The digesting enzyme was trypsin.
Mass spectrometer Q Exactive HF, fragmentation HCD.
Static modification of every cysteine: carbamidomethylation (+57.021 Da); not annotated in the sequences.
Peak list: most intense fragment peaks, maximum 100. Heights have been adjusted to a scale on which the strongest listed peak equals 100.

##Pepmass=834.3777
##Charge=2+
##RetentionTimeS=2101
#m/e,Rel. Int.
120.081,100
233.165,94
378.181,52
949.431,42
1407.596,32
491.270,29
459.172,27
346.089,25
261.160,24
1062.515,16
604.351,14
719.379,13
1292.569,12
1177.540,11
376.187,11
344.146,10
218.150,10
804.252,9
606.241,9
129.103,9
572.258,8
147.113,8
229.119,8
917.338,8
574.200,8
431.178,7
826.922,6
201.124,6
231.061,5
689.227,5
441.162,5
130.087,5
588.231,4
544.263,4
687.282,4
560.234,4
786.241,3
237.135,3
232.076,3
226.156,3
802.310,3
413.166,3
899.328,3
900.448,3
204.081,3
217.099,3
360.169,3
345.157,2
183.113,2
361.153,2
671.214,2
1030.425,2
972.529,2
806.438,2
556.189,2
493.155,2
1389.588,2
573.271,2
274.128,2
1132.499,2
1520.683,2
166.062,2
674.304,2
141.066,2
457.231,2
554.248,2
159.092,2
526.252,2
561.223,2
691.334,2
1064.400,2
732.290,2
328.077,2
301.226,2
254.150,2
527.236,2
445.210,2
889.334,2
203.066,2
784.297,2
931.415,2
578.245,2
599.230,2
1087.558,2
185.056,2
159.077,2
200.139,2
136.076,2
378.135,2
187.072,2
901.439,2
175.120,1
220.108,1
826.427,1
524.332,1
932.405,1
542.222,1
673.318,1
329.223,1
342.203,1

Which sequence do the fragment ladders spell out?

Since the precursor at m/z 834.3777 has charge 2+, its neutral mass is 1666.741 Da.

Series: y; read from: C-terminus; start: water plus a proton (19.018):
y1 147.113: +128.095 = K
y2 218.150: +71.037 = A
y3 378.181: +160.031 = C(+57.02)
y4 491.270: +113.089 = L/I
y5 604.351: +113.081 = L/I
y6 719.379: +115.028 = D
y8 949.431: +230.052 = a mass that would fit D + D
y9 1062.515: +113.084 = L/I
y10 1177.540: +115.025 = D
y11 1292.569: +115.029 = D
y12 1407.596: +115.027 = D
y13 1520.683: +113.087 = L/I
Spacing between the final y ion and MH+: 147.07 = F

The b series is read from the N-terminus and starts from a proton (1.007):
b2 261.160: +260.153 = a gap (could be F + L/I, in either order)
b3 376.187: +115.027 = D
b5 606.241: +230.054 = a mass that would fit D + D
b? 1064.400: +458.159 = a gap, left open

The steps fix FLDDDL{230.052}DLLCAK, where a mass stands for residues that they leave open. Mass does not tell L from I, so L stands for either.

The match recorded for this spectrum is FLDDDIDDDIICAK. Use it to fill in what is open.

DD accounts for the 230.052 gap (calc. 230.054).
Total: 1666.740 Da calculated, 1666.741 Da from the precursor.

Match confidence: 99%
Fragment matches:
  120.081 immonium F
  129.103 y1-H2O
  130.087 y1-NH3
  147.113 y1
  200.139 y2-H2O
  201.124 y2-NH3
  203.066 internal DD-CO
  204.081 internal CA-CO
  218.150 y2
  229.119 internal LD
  231.061 internal DD
  232.076 internal CA
  233.165 a2
  261.160 b2
  342.203 internal DII
  344.146 internal LDD
  345.157 internal ICA
  346.089 internal DDD
  360.169 y3-H2O
  361.153 y3-NH3
  376.187 b3
  378.181 y3
  457.231 internal DDII
  459.172 internal LDDD
  491.270 y4
  578.245 a5
  588.231 b5-H2O
  604.351 y5
  606.241 b5
  719.379 y6
  931.415 y8-H2O
  932.405 y8-NH3
  949.431 y8
  1062.515 y9
  1064.400 b9
  1177.540 y10
  1292.569 y11
  1389.588 y12-H2O
  1407.596 y12
  1520.683 y13